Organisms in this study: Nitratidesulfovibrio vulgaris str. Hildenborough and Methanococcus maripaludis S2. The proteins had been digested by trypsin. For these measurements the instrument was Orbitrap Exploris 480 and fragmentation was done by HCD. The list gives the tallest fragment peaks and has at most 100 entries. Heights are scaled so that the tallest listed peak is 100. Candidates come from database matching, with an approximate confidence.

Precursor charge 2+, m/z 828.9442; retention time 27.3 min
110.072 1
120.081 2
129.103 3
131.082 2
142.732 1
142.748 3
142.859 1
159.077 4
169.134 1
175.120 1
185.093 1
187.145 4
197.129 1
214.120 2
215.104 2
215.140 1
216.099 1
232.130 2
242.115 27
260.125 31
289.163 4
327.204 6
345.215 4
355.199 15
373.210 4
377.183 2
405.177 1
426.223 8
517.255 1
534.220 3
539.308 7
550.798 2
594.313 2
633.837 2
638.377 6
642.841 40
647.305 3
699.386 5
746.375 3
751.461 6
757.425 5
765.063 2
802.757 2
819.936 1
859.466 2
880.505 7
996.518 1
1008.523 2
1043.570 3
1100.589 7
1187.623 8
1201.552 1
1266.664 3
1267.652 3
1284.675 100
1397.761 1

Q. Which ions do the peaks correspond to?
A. 175.120 -> y1, 289.163 -> y3, 426.223 -> y4, 539.308 -> y5, 638.377 -> y6, 751.461 -> y7, 880.505 -> y8, 1043.570 -> y9, 1100.589 -> y10, 550.798 -> y10++, 1187.623 -> y11, 594.313 -> y11++, 1284.675 -> y12, 642.841 -> y12++, 1397.761 -> y13, 699.386 -> y13++, 159.077 -> b2, 260.125 -> b3, 373.210 -> b4, 1266.664 -> y12-H2O, 1267.652 -> y12-NH3, 633.837 -> y12-H2O++, 242.115 -> b3-H2O, 355.199 -> b4-H2O, 131.082 -> a2, 232.130 -> a3, 345.215 -> a4, 819.936 -> precursor-H2O++, 185.093 -> internal PS, 187.145 -> internal TI-CO, 197.129 -> internal TI-H2O, 215.140 -> internal TI, 405.177 -> internal PSGY, 534.220 -> internal PSGYE, 647.305 -> internal PSGYEI, 110.072 -> Imm-H

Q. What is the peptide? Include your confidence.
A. SATIPSGYEIVIHGGR
Chance of being right: 99%